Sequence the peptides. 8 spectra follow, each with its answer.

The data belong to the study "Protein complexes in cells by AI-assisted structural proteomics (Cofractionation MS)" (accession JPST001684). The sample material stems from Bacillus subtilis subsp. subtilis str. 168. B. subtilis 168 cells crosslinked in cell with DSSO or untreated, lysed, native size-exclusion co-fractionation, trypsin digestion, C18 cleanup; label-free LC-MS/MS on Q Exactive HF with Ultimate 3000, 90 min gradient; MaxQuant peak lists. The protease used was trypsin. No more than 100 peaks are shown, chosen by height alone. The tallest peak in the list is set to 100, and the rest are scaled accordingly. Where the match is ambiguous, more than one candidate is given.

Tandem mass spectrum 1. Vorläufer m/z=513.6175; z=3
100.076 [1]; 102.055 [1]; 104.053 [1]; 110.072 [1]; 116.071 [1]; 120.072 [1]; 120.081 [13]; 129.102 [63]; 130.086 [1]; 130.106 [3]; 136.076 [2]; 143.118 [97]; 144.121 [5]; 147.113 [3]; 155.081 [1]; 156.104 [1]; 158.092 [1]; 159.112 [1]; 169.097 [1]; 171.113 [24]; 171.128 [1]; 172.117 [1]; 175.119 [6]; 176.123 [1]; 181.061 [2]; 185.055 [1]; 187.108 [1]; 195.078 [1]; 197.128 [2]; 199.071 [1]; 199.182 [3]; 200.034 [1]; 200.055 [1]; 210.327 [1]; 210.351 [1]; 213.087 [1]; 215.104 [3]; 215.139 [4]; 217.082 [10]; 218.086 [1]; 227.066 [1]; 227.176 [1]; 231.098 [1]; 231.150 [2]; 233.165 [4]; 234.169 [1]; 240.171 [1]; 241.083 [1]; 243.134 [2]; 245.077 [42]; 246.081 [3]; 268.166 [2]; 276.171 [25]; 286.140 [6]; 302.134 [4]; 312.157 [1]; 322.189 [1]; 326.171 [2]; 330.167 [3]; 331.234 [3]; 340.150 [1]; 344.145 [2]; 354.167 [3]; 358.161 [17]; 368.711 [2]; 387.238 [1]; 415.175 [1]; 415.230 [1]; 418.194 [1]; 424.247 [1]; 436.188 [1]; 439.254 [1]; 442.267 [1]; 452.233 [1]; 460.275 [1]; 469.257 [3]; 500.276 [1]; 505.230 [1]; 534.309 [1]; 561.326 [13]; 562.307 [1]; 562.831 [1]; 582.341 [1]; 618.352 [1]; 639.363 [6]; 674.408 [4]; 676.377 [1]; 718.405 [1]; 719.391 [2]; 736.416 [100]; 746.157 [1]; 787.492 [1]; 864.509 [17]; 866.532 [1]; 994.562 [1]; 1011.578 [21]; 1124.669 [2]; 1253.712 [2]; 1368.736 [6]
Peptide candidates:
  AVDEIFKPGLFFR: high, 99%
Formula: C75H111N17O18 | Intensity explained: 76% | Protein: Phosphoribosylamine--glycine ligase (purD, P12039) | Residues: 397-409 | Neutral mass: 1537.831 Da
Explained peaks: 175.119 -> y1, 322.189 -> y2, 469.257 -> y3, 582.341 -> y4, 639.363 -> y5, 736.416 -> y6, 368.711 -> y6++, 864.509 -> y7, 1011.578 -> y8, 1124.669 -> y9, 562.831 -> y9++, 1253.712 -> y10, 1368.736 -> y11, 171.113 -> b2, 286.140 -> b3, 158.092 -> y1-NH3, 452.233 -> y3-NH3, 719.391 -> y6-NH3, 424.247 -> y7-NH3++, 994.562 -> y8-NH3, 618.352 -> y10-H2O++, 143.118 -> a2, 155.081 -> internal PG, 187.108 -> internal VD-CO, 215.104 -> internal VD, 215.139 -> internal EI-CO, 217.082 -> internal DE-CO, 227.066 -> internal DE-H2O, 243.134 -> internal EI, 245.077 -> internal DE, 268.166 -> internal PGL, 276.171 -> internal FK, 340.150 -> internal DEI-H2O, 344.145 -> internal VDE, 358.161 -> internal DEI, 505.230 -> internal DEIF, 562.307 -> internal PGLFF, 102.055 -> imm. E, 120.081 -> imm. F, 144.121 -> a2 M+1, 172.117 -> b2 M+1, 176.123 -> y1 M+1, 218.086 -> internal DE-CO M+1, 246.081 -> internal DE M+1

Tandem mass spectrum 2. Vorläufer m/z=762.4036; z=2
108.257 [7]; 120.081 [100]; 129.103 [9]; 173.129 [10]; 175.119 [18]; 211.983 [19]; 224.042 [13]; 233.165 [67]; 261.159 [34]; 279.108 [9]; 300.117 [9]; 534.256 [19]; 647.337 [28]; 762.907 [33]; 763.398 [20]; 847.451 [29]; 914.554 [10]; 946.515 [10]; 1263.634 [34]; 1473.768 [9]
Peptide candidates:
  LFSETVTVLNGESK: fairly high, 90%
Formula: C67H110N16O24 | Intensity explained: 68% | Protein: Cytochrome c biogenesis protein ResB (resB, P35161) | Residues: 167-180 | Neutral mass: 1522.793 Da
Explained peaks: 534.256 -> y5, 647.337 -> y6, 847.451 -> y8, 946.515 -> y9, 1263.634 -> y12, 261.159 -> b2, 129.103 -> y1-H2O, 233.165 -> a2, 120.081 -> imm. F

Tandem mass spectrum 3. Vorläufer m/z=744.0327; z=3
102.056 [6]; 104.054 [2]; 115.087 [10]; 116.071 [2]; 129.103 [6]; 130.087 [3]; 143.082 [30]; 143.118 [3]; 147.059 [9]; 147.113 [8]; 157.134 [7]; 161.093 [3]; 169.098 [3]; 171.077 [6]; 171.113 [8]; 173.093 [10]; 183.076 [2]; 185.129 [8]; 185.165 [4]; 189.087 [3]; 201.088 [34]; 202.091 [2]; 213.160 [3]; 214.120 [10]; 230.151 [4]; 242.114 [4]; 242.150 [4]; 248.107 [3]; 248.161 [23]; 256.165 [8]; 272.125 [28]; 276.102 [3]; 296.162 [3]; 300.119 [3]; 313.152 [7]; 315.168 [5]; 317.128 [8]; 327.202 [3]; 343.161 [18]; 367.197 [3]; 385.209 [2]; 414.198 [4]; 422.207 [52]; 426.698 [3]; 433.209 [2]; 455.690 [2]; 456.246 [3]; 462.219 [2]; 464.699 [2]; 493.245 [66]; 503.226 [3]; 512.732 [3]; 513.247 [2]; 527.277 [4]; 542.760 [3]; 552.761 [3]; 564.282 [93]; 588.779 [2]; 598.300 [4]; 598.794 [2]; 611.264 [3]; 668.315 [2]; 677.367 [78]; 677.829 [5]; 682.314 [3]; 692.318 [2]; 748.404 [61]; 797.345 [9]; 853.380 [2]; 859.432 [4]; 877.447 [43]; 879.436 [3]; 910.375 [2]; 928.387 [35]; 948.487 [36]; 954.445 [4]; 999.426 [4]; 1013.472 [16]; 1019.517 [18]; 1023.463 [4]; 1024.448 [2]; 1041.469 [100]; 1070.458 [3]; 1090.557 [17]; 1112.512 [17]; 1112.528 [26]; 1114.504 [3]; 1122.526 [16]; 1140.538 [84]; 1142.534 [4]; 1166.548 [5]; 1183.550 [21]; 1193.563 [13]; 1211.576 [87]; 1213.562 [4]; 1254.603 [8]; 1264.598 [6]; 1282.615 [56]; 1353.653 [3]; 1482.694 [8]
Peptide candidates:
  STEINHDMLVAAAEAIAAC[+71.0371]TK: fairly high, 90%
Protein: NAD-dependent malic enzyme 1 (mleA, P54572) | Residues: 389-409 | Neutral mass: 2229.076 Da
Explained peaks: 147.113 -> y1, 248.161 -> y2, 422.207 -> y3, 493.245 -> y4, 564.282 -> y5, 677.367 -> y6, 748.404 -> y7, 877.447 -> y8, 948.487 -> y9, 1019.517 -> y10, 1090.557 -> y11, 189.087 -> b2, 682.314 -> b6, 797.345 -> b7, 928.387 -> b8, 464.699 -> b8++, 1041.469 -> b9, 1140.538 -> b10, 1211.576 -> b11, 1282.615 -> b12, 1353.653 -> b13, 1482.694 -> b14, 129.103 -> y1-H2O, 130.087 -> y1-NH3, 230.151 -> y2-H2O, 116.071 -> y2-NH3++, 859.432 -> y8-H2O, 171.077 -> b2-H2O, 300.119 -> b3-H2O, 910.375 -> b8-H2O, 455.690 -> b8-H2O++, 1023.463 -> b9-H2O, 1024.448 -> b9-NH3, 1122.526 -> b10-H2O, 1193.563 -> b11-H2O, 1264.598 -> b12-H2O, 161.093 -> a2, 1013.472 -> a9, 115.087 -> internal AA-CO, 143.082 -> internal AA, 143.118 -> internal VA-CO, 157.134 -> internal AI-CO, 171.113 -> internal VA, 173.093 -> internal AE-CO, 183.076 -> internal AE-H2O, 185.129 -> internal AI, 185.165 -> internal LV-CO, 201.088 -> internal AE, 213.160 -> internal LV, 214.120 -> internal AAA, 242.150 -> internal VAA, 248.107 -> internal C[+71.0371]T-CO, 256.165 -> internal AIA, 272.125 -> internal AAE, 276.102 -> internal C[+71.0371]T, 317.128 -> internal AAC[+71.0371], 327.202 -> internal AIAA, 343.161 -> internal AAAE, 385.209 -> internal AEAI, 102.056 -> imm. E, 104.054 -> imm. M, 202.091 -> internal AE M+1

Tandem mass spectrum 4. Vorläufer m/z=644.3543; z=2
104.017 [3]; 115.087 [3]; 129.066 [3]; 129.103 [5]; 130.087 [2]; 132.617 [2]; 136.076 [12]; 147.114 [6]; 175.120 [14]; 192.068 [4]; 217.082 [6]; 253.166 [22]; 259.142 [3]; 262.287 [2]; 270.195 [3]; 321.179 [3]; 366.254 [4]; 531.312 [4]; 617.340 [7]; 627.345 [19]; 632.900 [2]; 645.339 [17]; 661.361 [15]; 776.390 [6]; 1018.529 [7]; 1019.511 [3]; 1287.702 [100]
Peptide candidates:
  LRIEDALNSTR: fairly high, 90%
Formula: C53H94N18O19 | Intensity explained: 69% | Protein: Chaperonin GroEL (groEL, P28598) | Residues: 392-402 | Neutral mass: 1286.694 Da
Explained peaks: 175.120 -> y1, 661.361 -> y6, 776.390 -> y7, 1018.529 -> y9, 270.195 -> b2, 627.345 -> b5, 259.142 -> y2-NH3, 253.166 -> b2-NH3, 366.254 -> b3-NH3, 1287.702 -> p

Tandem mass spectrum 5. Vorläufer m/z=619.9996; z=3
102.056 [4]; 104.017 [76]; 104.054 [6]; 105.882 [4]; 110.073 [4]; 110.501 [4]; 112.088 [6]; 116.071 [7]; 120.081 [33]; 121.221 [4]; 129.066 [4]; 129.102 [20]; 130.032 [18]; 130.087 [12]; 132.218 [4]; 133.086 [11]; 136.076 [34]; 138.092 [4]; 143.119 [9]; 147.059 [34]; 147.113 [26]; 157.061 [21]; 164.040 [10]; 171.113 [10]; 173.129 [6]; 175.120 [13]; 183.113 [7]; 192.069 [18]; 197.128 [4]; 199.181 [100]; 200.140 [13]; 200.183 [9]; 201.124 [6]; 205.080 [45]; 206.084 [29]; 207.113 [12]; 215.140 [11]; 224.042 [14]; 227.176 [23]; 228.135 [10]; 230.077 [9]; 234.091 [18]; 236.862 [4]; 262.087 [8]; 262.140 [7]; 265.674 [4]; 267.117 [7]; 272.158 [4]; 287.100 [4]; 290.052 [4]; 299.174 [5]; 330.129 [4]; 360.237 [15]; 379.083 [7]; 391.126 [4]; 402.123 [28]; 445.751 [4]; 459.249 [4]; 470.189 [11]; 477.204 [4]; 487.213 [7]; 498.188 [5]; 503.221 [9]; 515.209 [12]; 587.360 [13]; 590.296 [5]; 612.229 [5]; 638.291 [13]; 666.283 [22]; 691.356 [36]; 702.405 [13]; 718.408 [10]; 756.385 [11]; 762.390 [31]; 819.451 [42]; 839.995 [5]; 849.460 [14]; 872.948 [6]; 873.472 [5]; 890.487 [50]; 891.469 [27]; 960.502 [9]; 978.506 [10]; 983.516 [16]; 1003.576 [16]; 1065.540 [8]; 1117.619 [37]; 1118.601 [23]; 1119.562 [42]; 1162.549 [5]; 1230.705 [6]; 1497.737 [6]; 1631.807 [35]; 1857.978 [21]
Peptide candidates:
  ILGDNDINIATMQVGRK: high, 99%
Formula: C78H136N24O26S | Intensity explained: 35% | Protein: D-3-phosphoglycerate dehydrogenase (serA, P35136) | Residues: 470-486 | Neutral mass: 1856.977 Da
Explained peaks: 147.113 -> y1, 360.237 -> y3, 587.360 -> y5, 718.408 -> y6, 819.451 -> y7, 890.487 -> y8, 445.751 -> y8++, 1003.576 -> y9, 1117.619 -> y10, 1230.705 -> y11, 1631.807 -> y15, 872.948 -> y16++, 227.176 -> b2, 129.102 -> y1-H2O, 130.087 -> y1-NH3, 873.472 -> y8-NH3, 199.181 -> a2, 1857.978 -> p, 287.100 -> internal GDN, 299.174 -> internal NIA, 402.123 -> internal GDND, 104.054 -> imm. M, 112.088 -> imm. R-NH3, 200.183 -> a2 M+1

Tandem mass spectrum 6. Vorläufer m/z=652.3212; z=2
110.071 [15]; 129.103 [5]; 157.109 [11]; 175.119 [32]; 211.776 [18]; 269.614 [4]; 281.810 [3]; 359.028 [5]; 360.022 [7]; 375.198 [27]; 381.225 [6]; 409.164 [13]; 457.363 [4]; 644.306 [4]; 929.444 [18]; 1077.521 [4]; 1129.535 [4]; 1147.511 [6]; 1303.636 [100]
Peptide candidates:
  RNASAGGSLDAER: fairly high, 90%
Formula: C50H86N20O21 | Intensity explained: 67% | Protein: Surfactin synthase subunit 1 (srfAA, P27206) | Residues: 214-226 | Neutral mass: 1302.628 Da
Explained peaks: 175.119 -> y1, 375.198 -> y3, 929.444 -> b10, 1129.535 -> b12, 157.109 -> y1-H2O, 1303.636 -> p

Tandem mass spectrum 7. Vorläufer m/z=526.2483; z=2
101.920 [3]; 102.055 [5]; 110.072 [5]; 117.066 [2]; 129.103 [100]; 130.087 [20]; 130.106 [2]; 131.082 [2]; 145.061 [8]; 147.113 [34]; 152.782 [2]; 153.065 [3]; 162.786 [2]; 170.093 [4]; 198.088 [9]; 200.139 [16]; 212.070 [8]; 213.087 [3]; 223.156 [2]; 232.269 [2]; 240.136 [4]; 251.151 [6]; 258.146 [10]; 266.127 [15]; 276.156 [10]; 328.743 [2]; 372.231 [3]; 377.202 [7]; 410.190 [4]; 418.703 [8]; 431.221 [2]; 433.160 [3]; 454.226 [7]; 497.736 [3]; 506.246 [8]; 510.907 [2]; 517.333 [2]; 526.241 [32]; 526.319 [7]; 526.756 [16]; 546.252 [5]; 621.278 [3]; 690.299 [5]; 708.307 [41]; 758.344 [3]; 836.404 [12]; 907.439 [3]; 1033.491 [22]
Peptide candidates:
  GSAKSDETEK: high, 99%
Formula: C41H70N12O20 | Intensity explained: 69% | Protein: Phosphate acetyltransferase (pta, P39646) | Residues: 207-216 | Neutral mass: 1050.482 Da
Explained peaks: 147.113 -> y1, 276.156 -> y2, 377.202 -> y3, 506.246 -> y4, 621.278 -> y5, 708.307 -> y6, 836.404 -> y7, 418.703 -> y7++, 907.439 -> y8, 454.226 -> y8++, 497.736 -> y9++, 145.061 -> b2, 431.221 -> b5, 546.252 -> b6, 129.103 -> y1-H2O, 130.087 -> y1-NH3, 258.146 -> y2-H2O, 690.299 -> y6-H2O, 410.190 -> y7-NH3++, 198.088 -> b3-H2O, 758.344 -> b8-H2O, 117.066 -> a2, 200.139 -> internal AK, 433.160 -> internal SDET, 102.055 -> imm. E, 130.106 -> y1-H2O M+1

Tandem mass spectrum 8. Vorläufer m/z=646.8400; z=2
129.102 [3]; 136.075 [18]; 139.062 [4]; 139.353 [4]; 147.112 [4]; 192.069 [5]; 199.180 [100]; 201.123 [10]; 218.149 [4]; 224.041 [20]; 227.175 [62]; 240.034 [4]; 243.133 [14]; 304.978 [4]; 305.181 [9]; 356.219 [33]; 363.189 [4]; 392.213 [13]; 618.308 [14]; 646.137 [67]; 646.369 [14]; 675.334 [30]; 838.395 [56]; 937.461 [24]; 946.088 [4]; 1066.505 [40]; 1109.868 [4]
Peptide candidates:
  LIEDGFDDKLK: fairly high, 90%
Formula: C58H93N13O20 | Intensity explained: 55% | Protein: DNA polymerase III subunit alpha (dnaE, A0AC62A2E9) | Residues: 356-366 | Neutral mass: 1291.665 Da
Explained peaks: 147.112 -> y1, 937.461 -> y8, 1066.505 -> y9, 227.175 -> b2, 356.219 -> b3, 675.334 -> b6, 129.102 -> y1-H2O, 199.180 -> a2, 243.133 -> internal IE